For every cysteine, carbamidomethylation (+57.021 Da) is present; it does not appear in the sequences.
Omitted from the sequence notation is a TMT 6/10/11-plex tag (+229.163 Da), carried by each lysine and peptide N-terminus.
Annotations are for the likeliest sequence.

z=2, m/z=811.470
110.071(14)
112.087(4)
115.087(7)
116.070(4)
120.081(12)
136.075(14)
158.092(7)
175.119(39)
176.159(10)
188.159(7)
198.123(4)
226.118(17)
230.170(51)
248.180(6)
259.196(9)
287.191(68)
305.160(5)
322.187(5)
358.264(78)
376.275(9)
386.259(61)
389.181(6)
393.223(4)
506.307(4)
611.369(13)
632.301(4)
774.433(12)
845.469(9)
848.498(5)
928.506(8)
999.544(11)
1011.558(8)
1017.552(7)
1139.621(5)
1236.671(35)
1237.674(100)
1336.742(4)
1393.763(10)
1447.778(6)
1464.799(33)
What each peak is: 112.087 (immonium R-NH3) | 120.081 (immonium F) | 136.075 (immonium Y) | 158.092 (y1-NH3) | 175.119 (y1) | 198.123 (PQ-CO internal) | 226.118 (PQ internal) | 230.170 (intact tag) | 259.196 (a1) | 287.191 (b1) | 305.160 (y2-NH3) | 322.187 (y2) | 358.264 (a2) | 386.259 (b2) | 389.181 (PQY internal) | 393.223 (y3) | 506.307 (y4) | 611.369 (b4) | 632.301 (PQYATA internal) | 774.433 (b5) | 845.469 (b6) | 848.498 (y8) | 928.506 (b7-H2O) | 999.544 (b8-H2O) | 1011.558 (y9) | 1017.552 (b8) | 1139.621 (y10) | 1236.671 (y11)
Proposed sequence: GVPQYATAVLAFR [0.99]
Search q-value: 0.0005; Stretches of unproven order: T7-A8

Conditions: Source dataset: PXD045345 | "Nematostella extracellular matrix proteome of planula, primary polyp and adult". Sample from Nematostella vectensis. Sample conditions: material: decellularized mesoglea (extracellular matrix). Cleaved with trypsin. Mass spectrometer: Q Exactive.